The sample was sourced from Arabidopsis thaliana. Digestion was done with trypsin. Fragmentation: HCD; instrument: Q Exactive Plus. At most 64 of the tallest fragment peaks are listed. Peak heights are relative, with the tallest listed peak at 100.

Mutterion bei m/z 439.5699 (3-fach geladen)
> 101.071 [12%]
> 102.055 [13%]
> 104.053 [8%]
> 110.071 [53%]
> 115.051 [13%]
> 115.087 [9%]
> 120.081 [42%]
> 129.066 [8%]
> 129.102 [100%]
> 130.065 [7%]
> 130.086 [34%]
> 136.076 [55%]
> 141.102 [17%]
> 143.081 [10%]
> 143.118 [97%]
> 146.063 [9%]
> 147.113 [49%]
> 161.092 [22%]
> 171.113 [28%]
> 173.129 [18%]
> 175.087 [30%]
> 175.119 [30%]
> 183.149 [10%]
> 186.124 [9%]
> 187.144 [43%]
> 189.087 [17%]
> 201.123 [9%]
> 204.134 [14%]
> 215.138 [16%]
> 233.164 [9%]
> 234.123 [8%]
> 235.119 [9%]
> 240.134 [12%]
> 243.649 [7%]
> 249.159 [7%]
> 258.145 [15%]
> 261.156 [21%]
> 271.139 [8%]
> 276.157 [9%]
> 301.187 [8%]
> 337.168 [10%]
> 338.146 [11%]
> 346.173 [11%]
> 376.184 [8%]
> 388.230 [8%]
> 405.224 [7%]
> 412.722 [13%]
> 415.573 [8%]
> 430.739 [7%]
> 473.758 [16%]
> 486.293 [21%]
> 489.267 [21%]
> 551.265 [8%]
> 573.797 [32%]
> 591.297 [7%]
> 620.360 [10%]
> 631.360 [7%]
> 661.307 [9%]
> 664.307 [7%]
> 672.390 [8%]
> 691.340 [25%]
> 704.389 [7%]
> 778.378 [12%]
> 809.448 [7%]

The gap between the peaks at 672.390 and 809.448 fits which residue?
Measured gap 137.058 versus residue mass 137.059: a match to histidine (H).

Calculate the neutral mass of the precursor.
1315.688 Da; that is (m/z − 1.00728) times 3.

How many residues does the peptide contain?
12 residues in total.

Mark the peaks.
147.113	y1
276.157	y2
486.293	y4
243.649	y4²⁺
672.390	y6
809.448	y7
405.224	y7²⁺
473.758	y8²⁺
573.797	y10²⁺
171.113	b2
129.102	y1-H2O
130.086	y1-NH3
258.145	y2-H2O
143.118	a2
338.146	int AEH
102.055	imm E
110.071	imm H

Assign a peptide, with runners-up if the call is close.
GLAEHHSVPIEK
Conf.: 99%